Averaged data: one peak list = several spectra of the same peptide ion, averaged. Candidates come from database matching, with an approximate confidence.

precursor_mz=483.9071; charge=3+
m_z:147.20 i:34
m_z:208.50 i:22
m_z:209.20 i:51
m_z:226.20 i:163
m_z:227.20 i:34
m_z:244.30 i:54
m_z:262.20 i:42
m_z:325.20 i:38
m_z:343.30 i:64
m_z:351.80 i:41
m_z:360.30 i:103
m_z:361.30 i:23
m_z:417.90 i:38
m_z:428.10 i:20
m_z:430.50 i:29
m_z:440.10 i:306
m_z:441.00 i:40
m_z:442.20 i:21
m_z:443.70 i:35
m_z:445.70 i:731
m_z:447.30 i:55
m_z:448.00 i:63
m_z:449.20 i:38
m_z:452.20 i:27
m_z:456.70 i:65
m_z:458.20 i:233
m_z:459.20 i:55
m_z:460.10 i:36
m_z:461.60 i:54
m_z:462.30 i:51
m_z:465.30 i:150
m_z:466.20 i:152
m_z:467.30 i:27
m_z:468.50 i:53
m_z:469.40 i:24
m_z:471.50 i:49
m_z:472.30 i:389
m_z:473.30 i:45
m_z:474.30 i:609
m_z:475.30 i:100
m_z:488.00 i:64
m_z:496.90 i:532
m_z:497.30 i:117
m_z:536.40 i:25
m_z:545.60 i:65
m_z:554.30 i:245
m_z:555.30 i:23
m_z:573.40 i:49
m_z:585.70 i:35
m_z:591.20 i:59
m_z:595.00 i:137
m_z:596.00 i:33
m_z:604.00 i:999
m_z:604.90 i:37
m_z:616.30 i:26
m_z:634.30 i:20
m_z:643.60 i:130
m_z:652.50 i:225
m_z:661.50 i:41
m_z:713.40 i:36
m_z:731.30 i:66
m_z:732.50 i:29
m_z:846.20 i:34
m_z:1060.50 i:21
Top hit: DKVDASDKETVDK
Assignment confidence: confident, 99%
Elemental formula: C59H100N16O26
Calculated mass: 1448.6995 Da
Taxon: Schizosaccharomyces pombe
Order not fixed by the main ion series: A5-S6, T10-V11
Assignments: 147.20 = y1; 262.20 = y2; 462.30 = y4; 591.20 = y5; 360.30 = y6^2+; 417.90 = y7^2+; 496.90 = y9^2+; 554.30 = y10^2+; 604.00 = y11^2+; 445.70 = y12^3+; 458.20 = b4; 616.30 = b6; 731.30 = b7; 652.50 = b12^2+; 226.20 = b2-H2O; 325.20 = b3-H2O; 440.10 = b4-H2O; 595.00 = b11^2+ or y11-H2O^2+; 441.00 = b4-H2O M+1; 459.20 = b4 M+1

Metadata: Sample: Schizosaccharomyces pombe. Fragmentation mode: CID. Fragment m/z values are accurate only to about 0.5.